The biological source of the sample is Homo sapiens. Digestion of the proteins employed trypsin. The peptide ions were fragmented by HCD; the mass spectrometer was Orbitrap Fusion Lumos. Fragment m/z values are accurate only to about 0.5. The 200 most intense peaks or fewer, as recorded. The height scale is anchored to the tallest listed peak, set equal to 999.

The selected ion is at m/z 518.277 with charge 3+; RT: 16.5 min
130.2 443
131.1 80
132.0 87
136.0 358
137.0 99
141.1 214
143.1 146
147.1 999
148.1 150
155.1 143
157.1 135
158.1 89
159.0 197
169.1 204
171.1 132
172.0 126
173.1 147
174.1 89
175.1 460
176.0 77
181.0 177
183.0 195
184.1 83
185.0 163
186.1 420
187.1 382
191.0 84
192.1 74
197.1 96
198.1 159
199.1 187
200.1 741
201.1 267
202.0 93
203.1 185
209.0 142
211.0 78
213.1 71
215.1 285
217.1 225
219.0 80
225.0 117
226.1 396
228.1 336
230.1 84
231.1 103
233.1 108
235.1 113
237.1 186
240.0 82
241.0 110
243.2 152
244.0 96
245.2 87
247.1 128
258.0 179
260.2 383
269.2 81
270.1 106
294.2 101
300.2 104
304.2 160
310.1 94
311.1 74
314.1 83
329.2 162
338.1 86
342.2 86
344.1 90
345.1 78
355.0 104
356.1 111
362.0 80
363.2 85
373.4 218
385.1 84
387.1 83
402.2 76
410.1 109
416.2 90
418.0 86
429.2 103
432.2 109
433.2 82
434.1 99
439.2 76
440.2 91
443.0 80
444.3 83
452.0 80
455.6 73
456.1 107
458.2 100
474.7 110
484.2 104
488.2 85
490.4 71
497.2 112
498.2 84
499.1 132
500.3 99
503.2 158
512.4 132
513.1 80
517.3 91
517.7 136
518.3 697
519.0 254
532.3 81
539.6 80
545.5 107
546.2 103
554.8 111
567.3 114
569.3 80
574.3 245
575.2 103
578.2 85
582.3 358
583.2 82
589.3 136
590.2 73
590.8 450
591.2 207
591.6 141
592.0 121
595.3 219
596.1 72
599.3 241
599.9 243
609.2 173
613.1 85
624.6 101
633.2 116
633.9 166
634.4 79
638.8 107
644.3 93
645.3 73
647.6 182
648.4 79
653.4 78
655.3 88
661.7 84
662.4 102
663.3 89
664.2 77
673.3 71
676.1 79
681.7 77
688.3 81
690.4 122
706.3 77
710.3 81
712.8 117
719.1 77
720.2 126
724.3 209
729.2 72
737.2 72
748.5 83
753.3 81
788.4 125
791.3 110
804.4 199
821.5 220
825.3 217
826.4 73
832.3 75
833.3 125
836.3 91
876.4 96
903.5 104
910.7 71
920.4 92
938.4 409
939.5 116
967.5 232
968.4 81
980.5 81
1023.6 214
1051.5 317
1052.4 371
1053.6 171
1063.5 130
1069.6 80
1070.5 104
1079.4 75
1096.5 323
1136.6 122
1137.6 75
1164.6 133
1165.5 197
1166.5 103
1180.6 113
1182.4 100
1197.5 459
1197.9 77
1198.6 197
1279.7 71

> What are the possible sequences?
KNITEYC(+57.02)RDLIK [firm, 99%]

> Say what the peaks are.
m/z 147.1: y1
m/z 1197.5: y9
m/z 590.8: b9²⁺
m/z 260.2: y2
m/z 136.0: immonium Y
m/z 1096.5: y8
m/z 599.3: y9²⁺
m/z 967.5: y7
m/z 804.4: y6
m/z 243.2: b2 or y2-NH3
m/z 712.8: y11²⁺
m/z 1180.6: b9 or y9-NH3
m/z 484.2: y7²⁺
m/z 440.2: b4-NH3
m/z 338.1: b3-H2O
m/z 968.4: y7 13C
m/z 569.3: b5-NH3
m/z 439.2: b4-H2O
m/z 1079.4: y8-NH3

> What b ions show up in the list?
b9.

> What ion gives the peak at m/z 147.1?
m/z 147.1 is assigned as y1, that is, the last residue (K), charge 1+.

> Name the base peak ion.
m/z 147.1 is due to y1, that is, the last residue (K), charge 1+.